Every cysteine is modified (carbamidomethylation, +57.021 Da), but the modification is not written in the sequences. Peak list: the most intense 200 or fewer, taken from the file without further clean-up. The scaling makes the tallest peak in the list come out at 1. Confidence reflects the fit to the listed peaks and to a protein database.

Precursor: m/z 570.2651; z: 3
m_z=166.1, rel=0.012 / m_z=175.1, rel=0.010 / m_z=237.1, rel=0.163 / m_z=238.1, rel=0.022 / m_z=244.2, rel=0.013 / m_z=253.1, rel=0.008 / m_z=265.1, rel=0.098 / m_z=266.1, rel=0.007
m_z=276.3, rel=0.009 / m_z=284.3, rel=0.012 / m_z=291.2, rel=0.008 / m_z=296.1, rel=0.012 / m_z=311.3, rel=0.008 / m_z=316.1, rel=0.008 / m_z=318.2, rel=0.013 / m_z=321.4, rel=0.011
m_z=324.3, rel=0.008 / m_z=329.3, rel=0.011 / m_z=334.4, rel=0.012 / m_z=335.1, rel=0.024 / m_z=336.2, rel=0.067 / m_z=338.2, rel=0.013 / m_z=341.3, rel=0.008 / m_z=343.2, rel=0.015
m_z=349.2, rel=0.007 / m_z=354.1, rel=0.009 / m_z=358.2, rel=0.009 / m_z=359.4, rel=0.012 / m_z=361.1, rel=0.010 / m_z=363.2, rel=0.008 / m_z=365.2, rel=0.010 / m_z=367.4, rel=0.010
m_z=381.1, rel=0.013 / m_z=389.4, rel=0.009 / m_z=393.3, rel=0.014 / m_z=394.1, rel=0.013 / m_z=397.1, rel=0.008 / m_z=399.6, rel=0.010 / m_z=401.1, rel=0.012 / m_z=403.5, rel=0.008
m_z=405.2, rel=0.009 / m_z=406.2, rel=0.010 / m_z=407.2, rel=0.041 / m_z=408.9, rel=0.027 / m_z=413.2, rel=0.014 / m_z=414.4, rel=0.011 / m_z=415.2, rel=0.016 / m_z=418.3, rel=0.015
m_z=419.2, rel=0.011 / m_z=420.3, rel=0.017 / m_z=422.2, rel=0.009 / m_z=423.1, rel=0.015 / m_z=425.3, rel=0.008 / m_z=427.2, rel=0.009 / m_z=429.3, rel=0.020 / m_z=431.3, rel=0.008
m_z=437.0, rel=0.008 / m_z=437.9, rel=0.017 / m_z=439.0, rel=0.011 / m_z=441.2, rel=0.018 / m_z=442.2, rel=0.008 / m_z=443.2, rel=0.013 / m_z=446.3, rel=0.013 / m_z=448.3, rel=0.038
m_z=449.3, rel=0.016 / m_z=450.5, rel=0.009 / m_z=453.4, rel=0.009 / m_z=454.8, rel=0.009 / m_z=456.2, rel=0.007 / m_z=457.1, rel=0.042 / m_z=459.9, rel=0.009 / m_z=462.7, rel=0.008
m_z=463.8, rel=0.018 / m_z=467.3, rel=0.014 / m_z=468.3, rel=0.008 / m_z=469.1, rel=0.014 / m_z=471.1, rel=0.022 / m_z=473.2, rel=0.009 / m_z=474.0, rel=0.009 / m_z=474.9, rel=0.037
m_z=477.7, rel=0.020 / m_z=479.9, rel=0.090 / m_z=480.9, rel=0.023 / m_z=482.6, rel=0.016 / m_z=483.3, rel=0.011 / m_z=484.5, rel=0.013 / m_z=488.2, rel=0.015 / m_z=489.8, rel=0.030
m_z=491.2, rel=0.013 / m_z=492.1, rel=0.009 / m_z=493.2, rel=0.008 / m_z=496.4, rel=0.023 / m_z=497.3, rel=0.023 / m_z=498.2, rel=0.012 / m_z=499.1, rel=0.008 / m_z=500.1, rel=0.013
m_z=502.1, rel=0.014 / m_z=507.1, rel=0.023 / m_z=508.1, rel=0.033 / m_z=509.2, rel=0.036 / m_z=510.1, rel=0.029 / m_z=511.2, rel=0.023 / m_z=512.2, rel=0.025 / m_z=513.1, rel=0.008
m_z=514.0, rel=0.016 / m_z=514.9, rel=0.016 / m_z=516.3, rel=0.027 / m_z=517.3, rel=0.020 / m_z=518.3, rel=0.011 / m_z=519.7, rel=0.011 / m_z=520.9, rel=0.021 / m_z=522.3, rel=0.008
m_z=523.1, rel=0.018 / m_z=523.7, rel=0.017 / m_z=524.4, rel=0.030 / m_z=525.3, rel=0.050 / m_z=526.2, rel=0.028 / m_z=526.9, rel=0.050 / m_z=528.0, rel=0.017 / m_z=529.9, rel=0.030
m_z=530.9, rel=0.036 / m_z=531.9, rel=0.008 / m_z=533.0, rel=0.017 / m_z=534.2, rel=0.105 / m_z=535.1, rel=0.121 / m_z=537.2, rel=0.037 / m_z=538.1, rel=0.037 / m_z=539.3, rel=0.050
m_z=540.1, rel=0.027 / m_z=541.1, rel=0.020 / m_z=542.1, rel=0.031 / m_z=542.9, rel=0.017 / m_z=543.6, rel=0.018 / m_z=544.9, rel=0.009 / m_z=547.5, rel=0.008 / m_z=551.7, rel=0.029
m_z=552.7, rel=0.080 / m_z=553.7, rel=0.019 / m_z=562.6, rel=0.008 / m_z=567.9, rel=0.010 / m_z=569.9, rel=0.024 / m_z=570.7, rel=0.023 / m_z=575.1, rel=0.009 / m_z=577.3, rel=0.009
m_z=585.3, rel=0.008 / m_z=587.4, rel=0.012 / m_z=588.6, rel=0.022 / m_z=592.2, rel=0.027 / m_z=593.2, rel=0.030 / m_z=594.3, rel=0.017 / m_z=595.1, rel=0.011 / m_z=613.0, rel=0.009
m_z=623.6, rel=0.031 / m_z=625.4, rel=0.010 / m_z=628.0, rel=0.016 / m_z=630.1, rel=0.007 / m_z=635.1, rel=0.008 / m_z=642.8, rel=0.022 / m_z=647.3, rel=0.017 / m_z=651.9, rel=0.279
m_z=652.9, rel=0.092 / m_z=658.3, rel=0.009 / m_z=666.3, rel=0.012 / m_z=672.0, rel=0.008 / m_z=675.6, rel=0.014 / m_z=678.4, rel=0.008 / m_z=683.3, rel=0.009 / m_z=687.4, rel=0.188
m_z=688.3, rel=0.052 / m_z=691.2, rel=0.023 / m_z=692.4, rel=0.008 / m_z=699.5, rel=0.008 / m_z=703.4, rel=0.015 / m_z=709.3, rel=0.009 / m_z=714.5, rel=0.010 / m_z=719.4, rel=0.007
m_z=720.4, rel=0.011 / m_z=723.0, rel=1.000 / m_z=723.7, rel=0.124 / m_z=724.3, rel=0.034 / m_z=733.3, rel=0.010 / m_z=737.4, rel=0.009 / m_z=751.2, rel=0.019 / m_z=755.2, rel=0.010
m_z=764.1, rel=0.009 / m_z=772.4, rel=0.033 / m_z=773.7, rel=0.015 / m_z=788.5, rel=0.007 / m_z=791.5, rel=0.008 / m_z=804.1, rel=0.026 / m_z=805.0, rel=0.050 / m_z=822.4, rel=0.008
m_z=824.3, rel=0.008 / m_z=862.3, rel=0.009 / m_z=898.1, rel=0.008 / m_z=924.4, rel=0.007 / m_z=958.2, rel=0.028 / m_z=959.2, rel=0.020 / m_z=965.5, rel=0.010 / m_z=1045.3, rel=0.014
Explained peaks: 237.1 a2 | 265.1 b2 | 336.2 b3 | 407.2 b4 | 479.9 y8++ | 593.2 b6 | 651.9 y12++ | 687.4 y13++ | 723.0 y14++
Hits: {"TYAAGEASPGTYVHER": "99%"}
Calculated monoisotopic mass: 1707.7853 Da
Mass error: -6.9 ppm
Bonds covered: 5 of 15
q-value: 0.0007
Protein: Poly(3-hydroxyalkanoate) polymerase 1 (phaA, Q88D25)
Organism: Pseudomonas putida
Neutral mass: 1707.773 Da
Stretches of unproven order: T1-Y2, G5-E6, A7-S8, P9-R16

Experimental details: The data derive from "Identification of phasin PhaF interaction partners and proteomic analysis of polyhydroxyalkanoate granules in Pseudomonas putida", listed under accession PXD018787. The biological source of the sample is Pseudomonas putida KT2440. Experimental condition: strain: KT2440; material: PHA granules; medium: M63 nitrogen-limited minimal medium with 15 mM sodium octanoate; time: 24 hours; extract: glycerol gradient granule isolation. The protein sample was treated with trypsin for digestion. These are CID spectra acquired on LTQ Orbitrap Velos. Low-resolution MS/MS; allow 0.5 m/z on fragment masses.